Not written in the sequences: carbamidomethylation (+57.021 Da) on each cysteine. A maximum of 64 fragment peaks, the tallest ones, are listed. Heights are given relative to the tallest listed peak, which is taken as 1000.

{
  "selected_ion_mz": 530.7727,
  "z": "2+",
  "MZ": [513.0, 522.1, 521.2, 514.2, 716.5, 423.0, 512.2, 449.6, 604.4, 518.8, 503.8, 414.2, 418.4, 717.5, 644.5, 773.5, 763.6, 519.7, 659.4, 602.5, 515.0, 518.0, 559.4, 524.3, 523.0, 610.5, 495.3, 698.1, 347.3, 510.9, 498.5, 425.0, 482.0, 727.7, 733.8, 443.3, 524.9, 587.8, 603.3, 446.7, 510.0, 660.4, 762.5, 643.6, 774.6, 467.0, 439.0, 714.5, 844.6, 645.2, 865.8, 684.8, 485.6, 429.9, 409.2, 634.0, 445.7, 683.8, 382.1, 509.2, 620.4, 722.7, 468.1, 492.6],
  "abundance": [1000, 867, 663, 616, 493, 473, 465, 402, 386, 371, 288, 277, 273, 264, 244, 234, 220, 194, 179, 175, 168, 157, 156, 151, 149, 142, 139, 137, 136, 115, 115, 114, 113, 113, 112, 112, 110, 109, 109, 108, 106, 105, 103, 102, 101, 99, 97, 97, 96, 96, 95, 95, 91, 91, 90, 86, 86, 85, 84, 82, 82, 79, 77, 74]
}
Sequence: TDQGGAIATAR (prob. 0.95)
Modified residues: none
Formula: C42H73N15O17
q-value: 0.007
Observed mass: 1059.531 Da
Residues whose order the peaks leave open: T1-D2, A6-I7, T9-R11
Fragment annotation:
347.3 → y3 +TAR
418.4 → y4 +A
602.5 → y6 +AI
659.4 → y7 +G
716.5 → y8 +G
844.6 → y9 +Q
423.0 → y9²⁺
714.5 → b8
512.2 → b6-H2O
522.1 → prec-H2O²⁺
717.5 → y8+i

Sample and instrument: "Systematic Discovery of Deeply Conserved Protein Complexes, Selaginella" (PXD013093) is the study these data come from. This one is from Selaginella moellendorffii. Recorded for this sample: run type: fraction series; material: green tissue; extract: native protein extract, size exclusion chromatography; fraction: SEC fraction 33. The digesting enzyme was trypsin. Analysis was carried out on Orbitrap Fusion Lumos. MS2 resolution: low (0.5 m/z tolerance).